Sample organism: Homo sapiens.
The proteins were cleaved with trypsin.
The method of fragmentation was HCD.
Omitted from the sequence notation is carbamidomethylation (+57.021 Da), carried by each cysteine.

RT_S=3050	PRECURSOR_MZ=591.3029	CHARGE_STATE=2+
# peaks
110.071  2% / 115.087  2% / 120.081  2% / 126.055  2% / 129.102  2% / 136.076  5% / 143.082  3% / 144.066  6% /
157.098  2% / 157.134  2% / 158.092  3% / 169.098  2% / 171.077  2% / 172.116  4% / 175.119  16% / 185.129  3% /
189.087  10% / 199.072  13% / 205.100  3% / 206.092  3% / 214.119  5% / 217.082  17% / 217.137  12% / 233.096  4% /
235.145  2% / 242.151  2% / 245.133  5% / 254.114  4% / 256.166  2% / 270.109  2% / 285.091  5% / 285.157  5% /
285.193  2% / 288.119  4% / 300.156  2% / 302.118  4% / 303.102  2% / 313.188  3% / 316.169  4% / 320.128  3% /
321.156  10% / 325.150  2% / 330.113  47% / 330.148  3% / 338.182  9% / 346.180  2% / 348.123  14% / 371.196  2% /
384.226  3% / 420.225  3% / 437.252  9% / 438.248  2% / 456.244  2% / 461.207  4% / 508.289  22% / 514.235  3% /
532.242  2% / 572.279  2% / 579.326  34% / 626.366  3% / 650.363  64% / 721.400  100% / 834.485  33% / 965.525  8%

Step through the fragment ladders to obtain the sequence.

A neutral mass of 1180.591 Da follows from the precursor at m/z 591.3029 with charge 2+.

y ions read from the C-terminal end; the starting point is water plus a proton (19.018):
y1 175.119: +156.101 = R
y2 338.182: +163.063 = Y
y3 437.252: +99.070 = V
y4 508.289: +71.037 = A
y5 579.326: +71.037 = A
y6 650.363: +71.037 = A
y7 721.400: +71.037 = A
y8 834.485: +113.085 = L/I
y9 965.525: +131.040 = M
What is left from the last y ion to MH+: 216.07 = tentatively D + T, or E + S, order unknown

b series, read from the N-terminus, beginning at a proton (1.007):
b2 217.082: +216.075 = tentatively D + T, or E + S, order unknown
b3 348.123: +131.041 = M
b4 461.207: +113.084 = L/I
b5 532.242: +71.035 = A

The steps fix [gap 216.075]MLAAAAVYR, where a mass stands for residues that they leave open. Each L may be isoleucine.

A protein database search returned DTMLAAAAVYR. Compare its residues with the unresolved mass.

The gap of 216.075 is DT, calculated 216.075.
The peptide's calculated mass is 1180.591 Da.

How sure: 99%
Identified fragments:
175.119 y1
338.182 y2
437.252 y3
508.289 y4
579.326 y5
650.363 y6
721.400 y7
834.485 y8
965.525 y9
217.082 b2
348.123 b3
461.207 b4
532.242 b5
158.092 y1-NH3
321.156 y2-NH3
420.225 y3-NH3
199.072 b2-H2O
330.113 b3-H2O
514.235 b5-H2O
189.087 a2
320.128 a3
115.087 AA-CO internal
143.082 AA internal
157.134 LA-CO internal
185.129 LA internal
205.100 TM-CO internal
214.119 AAA internal
217.137 ML-CO internal
233.096 TM internal
242.151 AAV internal
245.133 ML internal
256.166 LAA internal
285.157 AAAA internal
313.188 AAAV internal
316.169 MLA internal
346.180 TML internal
136.076 immonium Y